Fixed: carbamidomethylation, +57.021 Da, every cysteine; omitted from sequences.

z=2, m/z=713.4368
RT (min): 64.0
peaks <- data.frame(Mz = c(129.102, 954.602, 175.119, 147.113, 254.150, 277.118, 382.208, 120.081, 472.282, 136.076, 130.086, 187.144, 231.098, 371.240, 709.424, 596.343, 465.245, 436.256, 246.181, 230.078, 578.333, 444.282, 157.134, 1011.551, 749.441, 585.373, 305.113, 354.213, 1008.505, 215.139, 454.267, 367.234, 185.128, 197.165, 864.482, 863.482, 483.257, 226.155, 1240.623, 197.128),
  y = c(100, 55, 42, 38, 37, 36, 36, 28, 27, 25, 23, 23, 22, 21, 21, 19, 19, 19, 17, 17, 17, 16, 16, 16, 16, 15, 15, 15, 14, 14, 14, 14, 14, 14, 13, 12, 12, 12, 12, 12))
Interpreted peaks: 147.113 (y1 +K) | 246.181 (y2 +V) | 954.602 (y9) | 472.282 (b4) | 129.102 (y1-H2O) | 130.086 (y1-NH3) | 454.267 (b4-H2O) | 354.213 (b7-H2O++) | 444.282 (a4) | 254.150 (internal PGV) | 367.234 (internal LPGV) | 382.208 (internal PGVQ) | 483.257 (internal PGVQT) | 596.343 (internal PGVQTL)
Interpretation: KTELPGVQTLLVK
Conf.: highly likely, 90%
Chemical formula: C65H116N16O19
Theoretical neutral mass: 1424.8603 Da
Matched intensity: 47%
Backbone bonds with an ion: 3 of 12
Source protein: Uncharacterized protein (TDE_2545, Q73JZ4)
Position in protein: 162-174
Species: Treponema denticola
Precursor neutral mass: 1424.859 Da

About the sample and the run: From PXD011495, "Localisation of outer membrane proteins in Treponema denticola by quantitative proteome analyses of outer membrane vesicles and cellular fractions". Sample from Treponema denticola ATCC 35405. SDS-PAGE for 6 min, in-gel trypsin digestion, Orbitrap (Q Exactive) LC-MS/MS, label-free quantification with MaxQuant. Sample conditions: strain: ATCC 35405. Digestion: trypsin. These spectra were measured on Q Exactive.